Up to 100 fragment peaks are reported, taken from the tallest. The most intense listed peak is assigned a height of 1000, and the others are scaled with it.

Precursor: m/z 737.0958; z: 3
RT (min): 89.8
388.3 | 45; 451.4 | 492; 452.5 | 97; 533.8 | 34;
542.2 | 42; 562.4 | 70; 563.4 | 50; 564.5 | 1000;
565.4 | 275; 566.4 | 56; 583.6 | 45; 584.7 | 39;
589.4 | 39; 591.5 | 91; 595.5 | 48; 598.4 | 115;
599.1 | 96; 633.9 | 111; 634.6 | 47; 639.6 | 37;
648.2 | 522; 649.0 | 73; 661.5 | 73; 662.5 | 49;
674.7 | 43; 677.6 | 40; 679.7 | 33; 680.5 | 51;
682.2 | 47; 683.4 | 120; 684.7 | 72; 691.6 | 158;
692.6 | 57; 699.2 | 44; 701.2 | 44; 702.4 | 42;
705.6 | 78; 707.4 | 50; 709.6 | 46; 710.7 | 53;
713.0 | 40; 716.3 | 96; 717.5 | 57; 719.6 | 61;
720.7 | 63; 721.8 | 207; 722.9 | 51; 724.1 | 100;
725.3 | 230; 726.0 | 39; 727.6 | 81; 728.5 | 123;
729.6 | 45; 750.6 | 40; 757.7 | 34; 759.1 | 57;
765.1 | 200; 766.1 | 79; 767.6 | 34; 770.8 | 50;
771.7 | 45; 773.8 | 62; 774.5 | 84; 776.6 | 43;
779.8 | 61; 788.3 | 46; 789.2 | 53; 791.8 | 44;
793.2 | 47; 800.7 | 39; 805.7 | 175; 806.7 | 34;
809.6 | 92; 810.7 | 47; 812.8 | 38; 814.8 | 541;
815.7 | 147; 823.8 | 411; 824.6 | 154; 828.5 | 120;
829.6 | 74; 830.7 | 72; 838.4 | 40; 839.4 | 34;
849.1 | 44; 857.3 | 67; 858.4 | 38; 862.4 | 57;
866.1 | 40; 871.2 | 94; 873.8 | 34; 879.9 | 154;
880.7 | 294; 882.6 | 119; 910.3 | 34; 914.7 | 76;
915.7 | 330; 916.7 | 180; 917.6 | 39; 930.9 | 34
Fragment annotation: y1 +K(+304.21) at 451.4, y2 +I at 564.5, y3 +Y at 727.6, y4 +T at 828.5, y5 +S at 915.7, b7^2+ at 598.4, b8^2+ +V at 648.2, b9^2+ +S at 691.6, b11^2+ +TY at 823.8, b12^2+ +I at 879.9, b12-H2O^2+ at 871.2, y1 M+1 at 452.5, y2 M+1 at 565.4, y4 M+1 at 829.6, y5 M+1 at 916.7
Proposed sequence: YEEIVK(+304.21)EVSTYIK(+304.21) (0.75); alternatively (+304.21)-TRDK(+304.21)GQSFNDK(+304.21) via the M+1 peak (0.10)

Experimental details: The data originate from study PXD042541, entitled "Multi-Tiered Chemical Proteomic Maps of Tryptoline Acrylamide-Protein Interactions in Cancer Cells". Sample organism: Homo sapiens. Experimental condition: strain: Ramos; material: cells. Cleavage enzyme: trypsin. Frag. method: CID. MS2 resolution: low (0.5 m/z tolerance).